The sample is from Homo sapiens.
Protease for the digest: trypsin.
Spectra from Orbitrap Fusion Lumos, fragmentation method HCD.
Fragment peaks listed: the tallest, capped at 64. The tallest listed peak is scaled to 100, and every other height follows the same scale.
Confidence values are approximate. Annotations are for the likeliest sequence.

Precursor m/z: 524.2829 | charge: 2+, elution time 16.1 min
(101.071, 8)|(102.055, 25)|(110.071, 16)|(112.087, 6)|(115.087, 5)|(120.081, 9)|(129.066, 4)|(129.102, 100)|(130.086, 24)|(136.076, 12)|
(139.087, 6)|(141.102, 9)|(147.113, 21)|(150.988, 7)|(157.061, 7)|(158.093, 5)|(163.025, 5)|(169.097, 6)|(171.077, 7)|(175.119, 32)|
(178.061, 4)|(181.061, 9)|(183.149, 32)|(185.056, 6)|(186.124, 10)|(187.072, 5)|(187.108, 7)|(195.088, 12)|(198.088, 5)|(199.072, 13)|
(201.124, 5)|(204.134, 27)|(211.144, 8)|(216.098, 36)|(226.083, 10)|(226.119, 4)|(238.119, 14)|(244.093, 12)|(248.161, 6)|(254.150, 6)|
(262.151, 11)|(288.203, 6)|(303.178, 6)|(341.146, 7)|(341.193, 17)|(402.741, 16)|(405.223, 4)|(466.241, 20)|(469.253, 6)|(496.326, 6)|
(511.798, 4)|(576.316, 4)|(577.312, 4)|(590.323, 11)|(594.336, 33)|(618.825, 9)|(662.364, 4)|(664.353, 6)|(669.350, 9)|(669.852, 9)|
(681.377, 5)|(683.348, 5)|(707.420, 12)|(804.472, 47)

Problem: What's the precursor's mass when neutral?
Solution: With 1.00728 as the proton mass, (m/z − 1.00728) × 2 = 1046.551 Da.

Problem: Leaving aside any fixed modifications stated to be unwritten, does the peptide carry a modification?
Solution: The answer is no.

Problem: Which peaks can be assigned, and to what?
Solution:
| m/z | ion |
|---|---|
| 101.07 | immonium Q |
| 102.06 | immonium E |
| 112.09 | immonium R-NH3 |
| 136.08 | immonium Y |
| 158.09 | y(1)-NH3 |
| 175.12 | y(1) |
| 216.10 | a(2) |
| 226.08 | b(2)-H2O |
| 244.09 | b(2) |
| 303.18 | y(2) |
| 341.15 | b(3) |
| 402.74 | y(6)++ |
| 466.24 | y(3) |
| 577.31 | y(4)-NH3 |
| 594.34 | y(4) |
| 707.42 | y(5) |
| 804.47 | y(6) |

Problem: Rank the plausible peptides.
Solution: NEPIKYQR
Assignment confidence: almost certain

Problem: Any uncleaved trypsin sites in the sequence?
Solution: The number of missed sites is 1: after K5.